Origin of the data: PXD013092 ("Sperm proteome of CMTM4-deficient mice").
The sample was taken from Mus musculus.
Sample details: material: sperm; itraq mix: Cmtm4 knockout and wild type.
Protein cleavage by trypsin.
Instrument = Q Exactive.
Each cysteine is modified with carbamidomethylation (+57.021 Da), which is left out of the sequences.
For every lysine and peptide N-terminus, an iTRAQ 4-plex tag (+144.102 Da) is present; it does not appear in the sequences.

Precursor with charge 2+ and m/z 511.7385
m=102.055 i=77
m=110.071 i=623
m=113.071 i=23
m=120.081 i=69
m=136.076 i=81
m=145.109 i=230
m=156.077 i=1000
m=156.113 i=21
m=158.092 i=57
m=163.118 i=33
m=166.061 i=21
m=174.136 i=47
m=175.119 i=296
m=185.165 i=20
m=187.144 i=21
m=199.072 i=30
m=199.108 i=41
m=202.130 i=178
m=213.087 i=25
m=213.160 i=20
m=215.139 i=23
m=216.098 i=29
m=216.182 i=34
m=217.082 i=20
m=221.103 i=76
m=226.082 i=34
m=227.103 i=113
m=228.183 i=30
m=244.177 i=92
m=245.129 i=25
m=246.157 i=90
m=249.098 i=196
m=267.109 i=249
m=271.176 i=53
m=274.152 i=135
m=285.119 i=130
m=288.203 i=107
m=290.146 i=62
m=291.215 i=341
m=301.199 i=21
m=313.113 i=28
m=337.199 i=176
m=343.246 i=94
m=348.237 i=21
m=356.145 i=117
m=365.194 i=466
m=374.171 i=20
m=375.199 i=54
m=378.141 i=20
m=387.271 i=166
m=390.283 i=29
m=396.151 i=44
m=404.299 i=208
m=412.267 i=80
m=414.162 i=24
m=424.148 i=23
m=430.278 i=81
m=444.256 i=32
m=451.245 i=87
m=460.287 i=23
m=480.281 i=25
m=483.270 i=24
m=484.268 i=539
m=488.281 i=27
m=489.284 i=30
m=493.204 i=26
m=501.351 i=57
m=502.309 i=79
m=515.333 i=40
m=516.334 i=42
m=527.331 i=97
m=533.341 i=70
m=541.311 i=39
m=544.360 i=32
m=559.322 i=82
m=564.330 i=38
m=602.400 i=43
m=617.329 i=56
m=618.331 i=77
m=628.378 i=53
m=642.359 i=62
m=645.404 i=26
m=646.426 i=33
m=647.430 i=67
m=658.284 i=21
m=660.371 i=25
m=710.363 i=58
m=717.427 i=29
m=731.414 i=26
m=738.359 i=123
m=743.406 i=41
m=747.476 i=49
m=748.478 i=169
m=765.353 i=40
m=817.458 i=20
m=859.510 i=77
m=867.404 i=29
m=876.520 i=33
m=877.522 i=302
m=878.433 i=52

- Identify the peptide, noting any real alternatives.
  #1 GYFPEEH - 0.90

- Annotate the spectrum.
  imm. E	102.06
imm. H	110.07
imm. F	120.08
imm. Y	136.08
whole tag	145.11
y1	156.08
a1	174.14
int PE-CO	199.11
b1	202.13
int PE	227.10
int FP	245.13
y2-H2O	267.11
y2	285.12
a2	337.20
int PEE	356.15
b2	365.19
int FPE	374.17
y3-H2O	396.15
y3	414.16
a3	484.27
y4-H2O	493.20
y5	658.28
a5	710.36
b5	738.36
b6	867.40

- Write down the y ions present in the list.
  y1, y2, y3 and y5.